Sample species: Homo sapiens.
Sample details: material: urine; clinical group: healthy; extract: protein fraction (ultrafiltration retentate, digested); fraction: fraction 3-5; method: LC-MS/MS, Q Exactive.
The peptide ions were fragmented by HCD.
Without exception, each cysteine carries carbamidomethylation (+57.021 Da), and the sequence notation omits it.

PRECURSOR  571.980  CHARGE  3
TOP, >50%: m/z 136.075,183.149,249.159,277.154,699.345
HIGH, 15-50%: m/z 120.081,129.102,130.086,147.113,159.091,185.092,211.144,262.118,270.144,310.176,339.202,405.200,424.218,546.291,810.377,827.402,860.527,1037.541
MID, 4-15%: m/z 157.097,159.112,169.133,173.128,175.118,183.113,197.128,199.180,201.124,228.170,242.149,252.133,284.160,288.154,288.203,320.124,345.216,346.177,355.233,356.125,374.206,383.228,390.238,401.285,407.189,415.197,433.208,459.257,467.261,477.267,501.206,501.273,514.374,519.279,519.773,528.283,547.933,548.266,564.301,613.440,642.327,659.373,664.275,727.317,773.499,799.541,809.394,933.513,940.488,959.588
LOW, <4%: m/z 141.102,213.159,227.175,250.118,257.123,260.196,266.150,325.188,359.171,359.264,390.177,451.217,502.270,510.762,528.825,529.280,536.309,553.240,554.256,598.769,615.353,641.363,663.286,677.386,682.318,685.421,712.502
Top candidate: YLISSIPLQGAFNYK
How sure: firm, 99%
Alternatives: none in contention
PTMs: none
Molecular formula: C82H124N18O22
Calculated monoisotopic mass: 1712.9138 Da
Backbone bonds with an ion: 12 of 14
Protein match: Prolactin-inducible protein (PIP, P12273)
Residues: 71-85
Identified fragments: y(1) (147.113) | y(2) (310.176) | y(3) (424.218) | y(5) (642.327) | y(6) (699.345) | y(7) (827.402) | y(8) (940.488) | y(9) (1037.541) | b(2) (277.154) | b(3) (390.238) | b(4) (477.267) | b(5) (564.301) | b(6) (677.386) | y(1)-H2O (129.102) | y(1)-NH3 (130.086) | y(3)-NH3 (407.189) | y(4)-NH3 (554.256) | y(6)-NH3 (682.318) | y(7)-NH3 (810.377) | y(9)-NH3++ (510.762) | b(4)-H2O (459.257) | b(5)-H2O (546.291) | b(6)-H2O (659.373) | a(2) (249.159) | a(5) (536.309) | internal IS-CO (173.128) | internal IS-H2O (183.113) | internal IP-CO (183.149) | internal LI-CO (199.180) | internal IS (201.124) | internal IP (211.144) | internal LI (227.175) | internal LQ (242.149) | internal QGA (257.123) | internal FN (262.118) | internal ISS-H2O (270.144) | internal ISS (288.154) | internal PLQ (339.202) | internal GAFN (390.177) | internal PLQGA (467.261) | imm F (120.081) | imm Y (136.075)